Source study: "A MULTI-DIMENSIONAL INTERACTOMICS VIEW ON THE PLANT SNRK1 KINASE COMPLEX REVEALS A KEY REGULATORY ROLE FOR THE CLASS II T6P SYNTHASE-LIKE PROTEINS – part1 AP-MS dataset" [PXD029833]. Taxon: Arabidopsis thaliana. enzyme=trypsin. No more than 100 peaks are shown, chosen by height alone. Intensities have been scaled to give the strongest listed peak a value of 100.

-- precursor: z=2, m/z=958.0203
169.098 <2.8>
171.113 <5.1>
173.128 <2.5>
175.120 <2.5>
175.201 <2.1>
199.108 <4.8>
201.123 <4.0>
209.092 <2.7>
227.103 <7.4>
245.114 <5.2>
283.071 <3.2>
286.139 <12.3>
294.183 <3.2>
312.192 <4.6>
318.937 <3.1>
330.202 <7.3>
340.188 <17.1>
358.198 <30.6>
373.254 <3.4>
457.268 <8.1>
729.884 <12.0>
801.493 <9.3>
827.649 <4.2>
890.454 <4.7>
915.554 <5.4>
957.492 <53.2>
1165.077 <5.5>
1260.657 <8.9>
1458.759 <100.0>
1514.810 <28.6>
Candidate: [+42.0106]-TTIVPTSEENPFLAVVR
Confidence: 0.90
Mods: acetylation on the N-terminus; Error: +8.5 ppm; Explained intensity: 66%; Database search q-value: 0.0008; Neutral mass: 1914.026 Da; Residues whose order the peaks leave open: T1-T2, P5-T6, S7-E9, P11-A14
Assigned peaks:
| m/z | ion |
|---|---|
| 171.113 | int AV |
| 175.120 | y1 |
| 199.108 | int PT |
| 227.103 | b2-H2O |
| 245.114 | b2 |
| 286.139 | int PTS |
| 330.202 | a3 |
| 340.188 | b3-H2O |
| 358.198 | b3 |
| 373.254 | y3 |
| 457.268 | b4 |
| 729.884 | y13++ |
| 801.493 | y7 |
| 915.554 | y8 |
| 1260.657 | y11 |
| 1458.759 | y13 |